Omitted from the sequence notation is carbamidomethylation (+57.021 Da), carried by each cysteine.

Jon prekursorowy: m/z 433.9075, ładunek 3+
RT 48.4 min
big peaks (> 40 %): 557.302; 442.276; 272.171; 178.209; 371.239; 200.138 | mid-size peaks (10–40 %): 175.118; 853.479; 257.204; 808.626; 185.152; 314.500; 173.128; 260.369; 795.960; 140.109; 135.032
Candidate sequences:
#1 NITVLAMDAVPR (confidence 90%)
Elemental formula: C56H98N16O17S | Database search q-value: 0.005 | Species: Mycolicibacterium smegmatis | Observed mass: 1298.701 Da | Stretches of unproven order: N1-M7
Fragment annotation:
y1	175.118
a2	200.138
y2	272.171
y3	371.239
y4	442.276
y5	557.302

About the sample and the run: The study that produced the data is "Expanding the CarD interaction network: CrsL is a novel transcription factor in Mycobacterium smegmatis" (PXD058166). Species: Mycolicibacterium smegmatis. Protein cleavage by trypsin. The peptide ions were fragmented by HCD; the mass spectrometer was Orbitrap Fusion Lumos.